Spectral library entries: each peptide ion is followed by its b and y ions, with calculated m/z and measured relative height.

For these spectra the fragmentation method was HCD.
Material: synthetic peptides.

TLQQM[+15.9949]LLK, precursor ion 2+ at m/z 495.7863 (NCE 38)
147.113 999 y_1
215.139 538 b_2
260.197 692 y_2
373.281 384 y_3
520.316 461 y_4
648.375 384 y_5
776.433 615 y_6

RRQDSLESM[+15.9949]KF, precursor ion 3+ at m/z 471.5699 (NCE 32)
166.086 260 y_1
278.651 999 b_4++
294.181 164 y_2
313.210 27 b_2
322.167 68 b_5++
378.709 123 b_6++
441.217 27 y_3
443.230 547 b_7++
486.746 931 b_8++
556.295 82 b_4
560.264 520 b_9++
624.312 192 b_10++
657.291 27 y_5
857.407 41 y_7

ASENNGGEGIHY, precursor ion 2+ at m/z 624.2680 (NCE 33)
159.076 180 b_2
182.081 50 y_1
288.119 30 b_3
319.140 999 y_2
402.162 30 b_4
423.691 10 y_8++
432.224 60 y_3
480.712 20 y_9++
489.246 370 y_4
516.205 40 b_5
573.226 10 b_6
618.288 110 y_5
675.310 210 y_6
732.331 470 y_7
846.374 220 y_8
960.417 220 y_9
1089.460 50 y_10
1176.492 20 y_11

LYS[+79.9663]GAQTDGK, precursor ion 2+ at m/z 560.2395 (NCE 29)
147.113 160 y_1
204.134 490 y_2
277.155 380 b_2
319.161 150 y_3
420.209 310 y_4
444.153 120 b_3
503.698 160 y_9++
548.267 300 y_5
619.305 180 y_6
676.326 529 y_7
843.324 999 y_8
1006.388 160 y_9

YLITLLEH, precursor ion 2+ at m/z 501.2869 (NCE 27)
156.077 150 y_1
277.155 569 b_2
285.119 120 y_2
363.213 40 y_6++
390.239 40 b_3
398.203 110 y_3
491.286 20 b_4
511.287 140 y_4
612.335 519 y_5
725.419 999 y_6
838.503 120 y_7

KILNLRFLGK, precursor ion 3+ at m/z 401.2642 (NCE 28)
147.113 130 y_1
204.134 190 y_2
242.186 20 b_2
317.218 30 y_3
367.240 20 y_6++
369.753 30 b_6++
424.261 150 y_7++
443.287 30 b_7++
464.287 50 y_4
480.803 999 y_8++
499.829 20 b_8++
528.340 80 b_9++
537.345 959 y_9++
620.388 50 y_5
733.472 70 y_6
847.515 260 y_7
960.599 80 y_8